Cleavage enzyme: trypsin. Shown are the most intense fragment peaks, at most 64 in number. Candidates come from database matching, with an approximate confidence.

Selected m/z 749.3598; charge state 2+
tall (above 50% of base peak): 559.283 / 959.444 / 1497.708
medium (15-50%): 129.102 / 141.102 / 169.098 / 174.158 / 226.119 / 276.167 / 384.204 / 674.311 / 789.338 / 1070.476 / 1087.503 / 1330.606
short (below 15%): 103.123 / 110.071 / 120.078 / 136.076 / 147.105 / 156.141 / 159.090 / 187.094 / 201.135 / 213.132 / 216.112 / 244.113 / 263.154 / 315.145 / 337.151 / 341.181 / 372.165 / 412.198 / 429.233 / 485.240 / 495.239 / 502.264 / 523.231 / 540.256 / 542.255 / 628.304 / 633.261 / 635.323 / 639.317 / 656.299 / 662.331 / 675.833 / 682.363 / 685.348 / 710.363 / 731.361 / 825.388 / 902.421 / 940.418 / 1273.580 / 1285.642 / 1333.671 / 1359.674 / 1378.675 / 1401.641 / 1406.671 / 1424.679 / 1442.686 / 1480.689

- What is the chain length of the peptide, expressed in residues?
  The peptide is 14 residues long.

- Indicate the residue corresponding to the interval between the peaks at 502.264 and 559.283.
  The separation is 57.019, consistent with glycine (G) at residue mass 57.021.

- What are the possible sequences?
  * PAGWQGLDNGPETR - 0.99

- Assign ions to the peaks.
  141.10 a2, 159.09 imm W, 169.10 b2, 226.12 b3, 276.17 y2, 315.15 int AGW, 372.17 int GWQ, 384.20 a4, 412.20 b4, 485.24 y4-NH3, 502.26 y4, 523.23 b5-NH3, 540.26 b5, 542.26 y5-NH3, 559.28 y5, 656.30 y6-NH3, 682.36 a7, 710.36 b7, 825.39 b8, 1497.71 parent

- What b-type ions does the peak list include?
  b2, b3, b4, b5, b7 and b8.

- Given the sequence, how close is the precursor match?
  The computed m/z is 749.3577; the error is therefore +2.8 ppm.